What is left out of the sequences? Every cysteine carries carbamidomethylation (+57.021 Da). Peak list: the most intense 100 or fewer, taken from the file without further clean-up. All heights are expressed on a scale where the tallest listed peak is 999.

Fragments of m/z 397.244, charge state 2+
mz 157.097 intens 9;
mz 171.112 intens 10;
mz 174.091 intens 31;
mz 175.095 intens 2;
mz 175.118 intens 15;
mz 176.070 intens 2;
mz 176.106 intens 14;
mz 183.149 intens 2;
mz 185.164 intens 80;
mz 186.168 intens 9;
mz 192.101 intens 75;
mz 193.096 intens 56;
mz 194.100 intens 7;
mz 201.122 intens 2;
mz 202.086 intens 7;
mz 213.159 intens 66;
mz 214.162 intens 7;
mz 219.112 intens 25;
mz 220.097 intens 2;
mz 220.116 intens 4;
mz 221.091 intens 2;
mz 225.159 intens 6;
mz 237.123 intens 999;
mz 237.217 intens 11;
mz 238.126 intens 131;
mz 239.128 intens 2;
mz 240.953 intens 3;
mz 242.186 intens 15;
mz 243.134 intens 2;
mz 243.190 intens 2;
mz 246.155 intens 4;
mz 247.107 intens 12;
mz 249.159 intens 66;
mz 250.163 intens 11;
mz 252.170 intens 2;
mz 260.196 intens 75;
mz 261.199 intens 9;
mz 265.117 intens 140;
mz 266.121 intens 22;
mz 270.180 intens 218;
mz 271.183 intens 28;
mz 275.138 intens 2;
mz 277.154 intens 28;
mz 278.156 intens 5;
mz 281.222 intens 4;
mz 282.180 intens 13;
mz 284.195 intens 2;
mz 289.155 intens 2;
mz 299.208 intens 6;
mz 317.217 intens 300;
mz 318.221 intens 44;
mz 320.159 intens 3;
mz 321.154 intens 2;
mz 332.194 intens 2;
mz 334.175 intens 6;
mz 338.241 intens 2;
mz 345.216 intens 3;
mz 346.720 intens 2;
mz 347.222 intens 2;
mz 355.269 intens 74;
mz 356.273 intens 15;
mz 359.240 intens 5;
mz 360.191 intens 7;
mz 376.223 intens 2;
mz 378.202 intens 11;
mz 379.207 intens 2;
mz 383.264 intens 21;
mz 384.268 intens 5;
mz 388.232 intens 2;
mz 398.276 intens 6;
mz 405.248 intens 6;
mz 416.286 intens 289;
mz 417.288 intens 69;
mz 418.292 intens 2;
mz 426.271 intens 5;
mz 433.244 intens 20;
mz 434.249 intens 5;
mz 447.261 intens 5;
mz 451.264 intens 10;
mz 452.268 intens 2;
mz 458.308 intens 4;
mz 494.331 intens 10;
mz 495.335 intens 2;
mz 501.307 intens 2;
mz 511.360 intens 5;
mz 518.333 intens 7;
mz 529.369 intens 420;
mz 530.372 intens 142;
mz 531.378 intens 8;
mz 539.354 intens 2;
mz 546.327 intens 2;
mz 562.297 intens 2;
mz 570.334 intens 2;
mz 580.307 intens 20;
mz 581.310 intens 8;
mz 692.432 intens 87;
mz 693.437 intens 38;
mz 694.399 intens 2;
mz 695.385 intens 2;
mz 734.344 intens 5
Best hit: TYIVGLK
Probability correct: 0.99
Modified residues: none; Chemical formula: C38H64N8O10; Matched intensity: 87%; Bonds covered: 5 of 6; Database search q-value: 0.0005; Protein: Transcriptional regulatory protein AlgP (algP, P15276); Measured neutral mass: 792.473 Da; Order taken from the database: L6-K7
Assignments: 157.097 (internal VG); 171.112 (internal GL); 185.164 (internal IV-CO); 186.168 (internal IV-CO iso1); 213.159 (internal IV); 214.162 (internal IV iso1); 237.123 (a2); 238.126 (a2 iso1); 239.128 (a2 iso2); 242.186 (y2-H2O); 243.190 (y2-H2O iso1); 247.107 (b2-H2O); 249.159 (internal YI-CO); 250.163 (internal YI-CO iso1); 260.196 (y2); 261.199 (y2 iso1); 265.117 (b2); 266.121 (b2 iso1); 270.180 (internal IVG); 271.183 (internal IVG iso1); 277.154 (internal YI); 278.156 (internal YI iso1); 299.208 (y3-H2O); 317.217 (y3); 318.221 (y3 iso1); 346.720 (y6(2+)); 347.222 (y6(2+) iso1); 360.191 (b3-H2O); 376.223 (internal YIV); 378.202 (b3); 379.207 (b3 iso1); 383.264 (internal IVGL); 384.268 (internal IVGL iso1); 398.276 (y4-H2O); 416.286 (y4); 417.288 (y4 iso1); 418.292 (y4 iso2); 433.244 (internal YIVG); 434.249 (internal YIVG iso1); 529.369 (y5); 530.372 (y5 iso1); 531.378 (y5 iso2); 692.432 (y6); 693.437 (y6 iso1)

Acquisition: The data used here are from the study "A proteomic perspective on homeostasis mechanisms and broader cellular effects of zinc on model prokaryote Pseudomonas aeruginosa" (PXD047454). The sample analysed here came from Pseudomonas aeruginosa PAO1. For digestion, trypsin was used. Instrument: Q Exactive.